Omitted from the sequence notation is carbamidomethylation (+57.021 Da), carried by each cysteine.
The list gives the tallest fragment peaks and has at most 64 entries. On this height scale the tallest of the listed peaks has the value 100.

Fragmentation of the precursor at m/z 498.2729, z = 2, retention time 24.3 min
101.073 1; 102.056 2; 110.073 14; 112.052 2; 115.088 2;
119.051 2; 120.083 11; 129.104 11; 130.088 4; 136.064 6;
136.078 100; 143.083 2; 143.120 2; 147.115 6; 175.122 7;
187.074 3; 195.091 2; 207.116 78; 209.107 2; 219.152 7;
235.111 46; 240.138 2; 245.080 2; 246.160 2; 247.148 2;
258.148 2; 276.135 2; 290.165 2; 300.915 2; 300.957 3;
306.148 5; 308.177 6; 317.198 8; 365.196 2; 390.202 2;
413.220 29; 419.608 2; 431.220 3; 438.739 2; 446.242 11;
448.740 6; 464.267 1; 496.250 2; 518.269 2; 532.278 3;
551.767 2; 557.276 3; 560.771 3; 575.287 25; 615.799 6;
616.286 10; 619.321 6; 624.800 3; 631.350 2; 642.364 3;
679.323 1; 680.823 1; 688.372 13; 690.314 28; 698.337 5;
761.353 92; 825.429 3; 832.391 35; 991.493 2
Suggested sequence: VAHGVAANEK 0.99
Elemental formula: C42H70N14O14 | Precursor error: +11.7 ppm | Backbone bonds with an ion: 7 of 9 | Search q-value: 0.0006 | Precursor neutral mass: 994.531 Da | Order not shown by the fragments: N8-E9
Matched peaks:
y_8++: 413.220
H immonium: 110.073
y_7: 688.372
y_1-H2O: 129.104
y_1: 147.115
b_3: 308.177
y_9++: 448.740
y_1-NH3: 130.088
y_5: 532.278
y_8: 825.429
E immonium: 102.056
y_2-H2O: 258.148
y_6: 631.350
a_2: 143.120
b_4: 365.196
y_3: 390.202
b_3-H2O: 290.165
b_5: 464.267

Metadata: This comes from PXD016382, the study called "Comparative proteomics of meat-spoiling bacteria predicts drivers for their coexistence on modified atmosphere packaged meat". Protease used: trypsin. Mass spectrometer: Q Exactive HF-X. Fragmentation method: HCD.